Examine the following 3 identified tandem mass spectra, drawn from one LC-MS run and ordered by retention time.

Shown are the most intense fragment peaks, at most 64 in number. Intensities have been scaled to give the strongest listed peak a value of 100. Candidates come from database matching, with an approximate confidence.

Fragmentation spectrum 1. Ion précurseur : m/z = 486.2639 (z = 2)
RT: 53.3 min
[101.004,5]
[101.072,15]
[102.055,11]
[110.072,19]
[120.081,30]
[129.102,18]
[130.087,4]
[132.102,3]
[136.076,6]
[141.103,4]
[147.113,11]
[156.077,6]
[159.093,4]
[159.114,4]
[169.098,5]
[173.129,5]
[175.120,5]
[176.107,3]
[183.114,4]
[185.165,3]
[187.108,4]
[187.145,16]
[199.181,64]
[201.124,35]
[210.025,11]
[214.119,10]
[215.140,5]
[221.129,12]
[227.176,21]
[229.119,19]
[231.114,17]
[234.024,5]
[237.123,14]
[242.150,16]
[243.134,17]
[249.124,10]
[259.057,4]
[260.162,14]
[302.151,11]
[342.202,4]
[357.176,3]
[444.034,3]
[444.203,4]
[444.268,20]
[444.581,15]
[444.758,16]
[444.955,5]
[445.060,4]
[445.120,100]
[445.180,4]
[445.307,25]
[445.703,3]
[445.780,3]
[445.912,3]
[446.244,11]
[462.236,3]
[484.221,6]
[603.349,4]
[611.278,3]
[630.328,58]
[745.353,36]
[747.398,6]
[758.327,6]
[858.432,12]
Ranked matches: {"LLDPAWEK": "almost certain"}
Cleavages seen: 5 of 7; Neutral mass: 970.513 Da; Residues the ladder does not order: P4-A5, W6-E7
Explained peaks: 102.055 E immonium | 129.102 y1-18 | 130.087 y1-17 | 147.113 y1 | 159.093 W immonium | 199.181 a2 | 227.176 b2 | 342.202 b3 | 462.236 y3 | 484.221 internal-PAWE | 630.328 y5 | 745.353 y6 | 858.432 y7

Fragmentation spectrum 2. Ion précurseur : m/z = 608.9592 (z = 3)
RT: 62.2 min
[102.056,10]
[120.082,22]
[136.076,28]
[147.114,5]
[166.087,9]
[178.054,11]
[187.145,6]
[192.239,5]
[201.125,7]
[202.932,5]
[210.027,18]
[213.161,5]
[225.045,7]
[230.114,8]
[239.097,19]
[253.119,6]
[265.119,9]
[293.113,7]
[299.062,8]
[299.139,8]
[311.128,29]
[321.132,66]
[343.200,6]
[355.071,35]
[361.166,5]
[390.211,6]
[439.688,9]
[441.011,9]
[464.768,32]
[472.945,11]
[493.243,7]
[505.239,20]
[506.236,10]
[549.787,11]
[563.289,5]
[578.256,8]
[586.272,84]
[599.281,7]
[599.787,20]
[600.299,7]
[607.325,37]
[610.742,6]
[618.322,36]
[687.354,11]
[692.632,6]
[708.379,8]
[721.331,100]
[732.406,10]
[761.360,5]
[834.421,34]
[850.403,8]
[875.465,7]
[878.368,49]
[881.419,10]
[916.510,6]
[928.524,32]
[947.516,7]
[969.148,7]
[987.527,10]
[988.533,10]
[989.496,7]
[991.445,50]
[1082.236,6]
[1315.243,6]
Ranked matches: {"ADRDQYELLCLDNTR": "highly likely"}
Cleavages seen: 6 of 14; Neutral mass: 1823.856 Da; Residues the ladder does not order: A1-E7, N13-R15
Explained peaks: 102.056 E immonium | 136.076 Y immonium | 253.119 y4^2 | 361.166 y6^2 | 390.211 y3 | 439.688 b7^2 | 505.239 y4 | 618.322 y5 | 721.331 y6 | 834.421 y7 | 878.368 b7 | 947.516 y8 | 991.445 b8

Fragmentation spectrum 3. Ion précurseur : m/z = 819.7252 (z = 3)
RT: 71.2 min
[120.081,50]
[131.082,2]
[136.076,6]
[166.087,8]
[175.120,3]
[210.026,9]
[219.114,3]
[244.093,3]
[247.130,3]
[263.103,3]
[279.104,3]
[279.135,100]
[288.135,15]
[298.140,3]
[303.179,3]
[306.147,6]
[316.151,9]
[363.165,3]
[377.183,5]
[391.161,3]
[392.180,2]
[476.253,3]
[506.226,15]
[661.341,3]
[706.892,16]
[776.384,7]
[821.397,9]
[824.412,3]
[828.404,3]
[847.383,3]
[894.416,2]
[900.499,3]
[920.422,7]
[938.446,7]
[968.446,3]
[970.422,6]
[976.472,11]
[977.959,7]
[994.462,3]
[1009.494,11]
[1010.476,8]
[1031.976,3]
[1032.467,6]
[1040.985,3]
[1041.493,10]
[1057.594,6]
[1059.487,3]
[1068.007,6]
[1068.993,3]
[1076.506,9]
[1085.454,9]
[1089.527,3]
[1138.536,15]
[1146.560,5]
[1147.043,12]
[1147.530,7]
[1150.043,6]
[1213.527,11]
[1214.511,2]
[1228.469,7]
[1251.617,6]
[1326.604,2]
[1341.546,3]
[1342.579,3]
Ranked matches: {"GTFAQLSELHC(cam)DKLHVDPENF": "highly likely"}
Cleavages seen: 7 of 20; Neutral mass: 2456.154 Da; Residues the ladder does not order: G1-T2, Q5-L6, S7-D17, P18-E19
Explained peaks: 120.081 F immonium | 131.082 a2 | 166.087 y1 | 263.103 y2-17 | 288.135 b3-18 | 306.147 b3 | 377.183 b4 | 391.161 y3-18 | 506.226 y4 | 920.422 y15^2 | 968.446 y16-17^2 | 976.472 b17^2 | 1031.976 y17-18^2 | 1032.467 y17-17^2 | 1040.985 y17^2 | 1068.007 y18-17^2 | 1076.506 y18^2 | 1089.527 b19^2 | 1146.560 b20^2 | 1150.043 y19^2 | 1342.579 b12-17

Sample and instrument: Species sampled: Homo sapiens. Conditions of this sample: material: tracheal aspirate; clinical group: intubated premature infant with lung injury. Protease: trypsin. Instrument and fragmentation method: Q Exactive, HCD.